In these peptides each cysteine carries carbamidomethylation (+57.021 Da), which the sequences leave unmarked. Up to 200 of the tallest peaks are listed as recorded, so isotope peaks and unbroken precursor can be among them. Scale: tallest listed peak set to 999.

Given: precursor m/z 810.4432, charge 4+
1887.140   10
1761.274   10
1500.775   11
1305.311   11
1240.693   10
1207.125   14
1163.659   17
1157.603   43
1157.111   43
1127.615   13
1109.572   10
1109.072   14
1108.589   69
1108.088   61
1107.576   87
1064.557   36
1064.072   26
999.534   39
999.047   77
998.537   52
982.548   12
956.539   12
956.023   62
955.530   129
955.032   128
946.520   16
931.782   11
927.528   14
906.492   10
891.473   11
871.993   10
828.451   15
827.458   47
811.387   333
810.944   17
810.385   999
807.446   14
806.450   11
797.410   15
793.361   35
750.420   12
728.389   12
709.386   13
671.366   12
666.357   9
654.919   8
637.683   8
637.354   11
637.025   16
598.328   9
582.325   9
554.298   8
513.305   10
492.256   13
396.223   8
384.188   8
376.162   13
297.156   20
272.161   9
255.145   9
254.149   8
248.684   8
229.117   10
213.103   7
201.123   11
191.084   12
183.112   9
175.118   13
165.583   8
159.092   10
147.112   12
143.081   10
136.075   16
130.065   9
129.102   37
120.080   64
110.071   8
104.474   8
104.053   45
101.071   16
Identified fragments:
101.071 → Imm-Q
104.053 → Imm-M
120.080 → Imm-F
129.102 → y1-H2O
136.075 → Imm-Y
147.112 → y1
183.112 → b2-H2O
201.123 → b2
254.149 → b3-H2O
272.161 → b3
297.156 → internal-PAQ
384.188 → internal-SPAQ
513.305 → b5
582.325 → b6-H2O
637.025 → y16 3+
637.354 → y16 3+ 13C
637.683 → y16 3+ 13C2
671.366 → b7
728.389 → b8
750.420 → y12 2+
827.458 → b9
906.492 → y15 2+
946.520 → y16-NH3 2+
955.032 → y16 2+
955.530 → y16 2+ 13C
998.537 → y17 2+
999.047 → y17 2+ 13C
1064.072 → y18 2+
1107.576 → y19 2+
1127.615 → y8
1157.111 → y20 2+
1157.603 → y20 2+ 13C
1240.693 → y9
Match: ISALQSAGVVVSMSPAQLGTTIYKEFEKRK (99%)
Mods: none
Precursor error: +0.2 ppm
Matched intensity: 33%
From protein: Succinate--CoA ligase [ADP/GDP-forming] subunit alpha, mitochondrial (SUCLG1, P53597)
Protein's organism: Homo sapiens
Neutral mass: 3237.744 Da

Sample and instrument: Sample: Homo sapiens. Sample conditions: material: ejaculated spermatozoa. Enzymatic digestion was performed using trypsin. The data were collected using HCD fragmentation.